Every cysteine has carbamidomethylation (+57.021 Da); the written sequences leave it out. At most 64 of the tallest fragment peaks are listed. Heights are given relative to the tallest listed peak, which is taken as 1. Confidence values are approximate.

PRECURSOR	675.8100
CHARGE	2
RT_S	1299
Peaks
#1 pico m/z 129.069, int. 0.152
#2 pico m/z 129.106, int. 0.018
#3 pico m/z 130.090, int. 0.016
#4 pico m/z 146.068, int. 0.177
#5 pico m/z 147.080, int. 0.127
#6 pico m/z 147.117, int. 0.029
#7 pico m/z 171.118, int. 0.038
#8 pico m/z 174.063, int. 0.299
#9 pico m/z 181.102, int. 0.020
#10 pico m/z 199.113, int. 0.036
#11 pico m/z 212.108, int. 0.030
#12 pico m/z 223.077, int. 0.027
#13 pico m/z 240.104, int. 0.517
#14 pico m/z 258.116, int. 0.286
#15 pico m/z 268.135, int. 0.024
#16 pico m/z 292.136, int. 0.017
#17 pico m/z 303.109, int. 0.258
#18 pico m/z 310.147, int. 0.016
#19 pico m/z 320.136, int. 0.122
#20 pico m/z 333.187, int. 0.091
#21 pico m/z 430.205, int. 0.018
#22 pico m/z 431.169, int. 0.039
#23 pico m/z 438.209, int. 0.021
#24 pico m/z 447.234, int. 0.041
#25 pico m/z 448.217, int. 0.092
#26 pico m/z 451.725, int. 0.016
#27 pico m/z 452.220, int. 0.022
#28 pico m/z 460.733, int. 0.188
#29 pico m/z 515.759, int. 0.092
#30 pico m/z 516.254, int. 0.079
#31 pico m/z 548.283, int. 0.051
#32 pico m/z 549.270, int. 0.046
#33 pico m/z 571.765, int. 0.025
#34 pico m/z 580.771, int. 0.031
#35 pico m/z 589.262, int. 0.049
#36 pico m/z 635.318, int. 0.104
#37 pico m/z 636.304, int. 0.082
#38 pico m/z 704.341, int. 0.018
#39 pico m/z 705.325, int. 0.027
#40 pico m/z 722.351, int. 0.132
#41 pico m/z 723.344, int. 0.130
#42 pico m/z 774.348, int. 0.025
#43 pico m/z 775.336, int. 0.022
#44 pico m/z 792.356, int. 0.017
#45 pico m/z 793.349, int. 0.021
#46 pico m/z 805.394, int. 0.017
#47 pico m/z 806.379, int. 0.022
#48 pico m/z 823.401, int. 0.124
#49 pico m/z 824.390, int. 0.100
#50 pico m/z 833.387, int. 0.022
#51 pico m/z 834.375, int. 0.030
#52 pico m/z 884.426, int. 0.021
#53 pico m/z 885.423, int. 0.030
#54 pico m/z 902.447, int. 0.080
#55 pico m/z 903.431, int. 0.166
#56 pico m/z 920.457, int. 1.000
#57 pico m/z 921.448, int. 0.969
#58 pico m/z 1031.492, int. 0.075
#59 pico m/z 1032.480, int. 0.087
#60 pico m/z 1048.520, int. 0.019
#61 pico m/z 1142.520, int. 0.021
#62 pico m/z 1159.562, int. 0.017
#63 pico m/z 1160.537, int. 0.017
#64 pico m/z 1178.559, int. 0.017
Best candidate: (ac)-MEKPTSSTNGEK [0.60]; else TCWPTDLEEAK via the M+1 peak [0.10]
Precursor neutral mass: 1349.605 Da
Peak identities, taking the likeliest candidate:
  515.759 y10-H2O²⁺
  516.254 y10-NH3²⁺
  580.771 y11-NH3²⁺
  1031.492 y10-NH3
  1048.520 y10
  1159.562 y11-H2O
  1160.537 y11-NH3

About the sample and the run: Organism: Homo sapiens. The protein sample was treated with trypsin for digestion. Fragment ions were generated by HCD.